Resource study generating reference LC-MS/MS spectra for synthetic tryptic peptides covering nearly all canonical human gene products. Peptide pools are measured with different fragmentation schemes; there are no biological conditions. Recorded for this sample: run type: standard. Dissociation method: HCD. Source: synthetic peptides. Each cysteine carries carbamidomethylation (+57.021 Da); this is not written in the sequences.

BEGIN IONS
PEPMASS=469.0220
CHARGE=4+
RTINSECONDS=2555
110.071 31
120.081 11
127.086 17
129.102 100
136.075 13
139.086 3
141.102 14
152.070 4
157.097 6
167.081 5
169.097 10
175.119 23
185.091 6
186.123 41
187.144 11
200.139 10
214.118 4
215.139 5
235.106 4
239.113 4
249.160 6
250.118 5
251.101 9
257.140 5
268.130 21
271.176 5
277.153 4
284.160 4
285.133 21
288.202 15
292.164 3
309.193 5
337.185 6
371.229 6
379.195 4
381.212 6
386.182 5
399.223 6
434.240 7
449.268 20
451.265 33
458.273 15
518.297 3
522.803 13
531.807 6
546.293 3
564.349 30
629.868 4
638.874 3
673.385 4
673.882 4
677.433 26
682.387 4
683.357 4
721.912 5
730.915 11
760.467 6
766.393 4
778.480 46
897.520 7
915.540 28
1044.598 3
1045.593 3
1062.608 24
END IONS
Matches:
1) NVAKPSTIFHTLLYIR (very high, 99%)
PTMs: none
Chemical formula: C88H141N23O22
Monoisotopic mass: 1872.0622 Da
Precursor error: -1.7 ppm
Order taken from the database: N1-V2, A3-K4, T7-I8
What each peak is:
immonium H 110.071
immonium F 120.081
immonium Y 136.075
PS-CO internal 157.097
PS-H2O internal 167.081
y1 175.119
PS internal 185.091
a2 186.123
TI-CO internal 187.144
AK internal 200.139
b2 214.118
TI internal 215.139
HT internal 239.113
LY-CO internal 249.160
FH-CO internal 257.140
b3-NH3 268.130
y2-NH3 271.176
LY internal 277.153
FH internal 285.133
y2 288.202
FHT internal 386.182
PSTI internal 399.223
y3-NH3 434.240
y7-H2O++ 449.268
y3 451.265
y7++ 458.273
y8-H2O++ 522.803
y8++ 531.807
PSTIF internal 546.293
y4 564.349
y10-H2O++ 629.868
y10++ 638.874
y11-H2O++ 673.385
y11-NH3++ 673.882
y5 677.433
y11++ 682.387
y12-H2O++ 721.912
y12++ 730.915
y6-H2O 760.467
y6 778.480
y7-H2O 897.520
y7 915.540
y8-H2O 1044.598
y8-H2O iso1 1045.593
y8 1062.608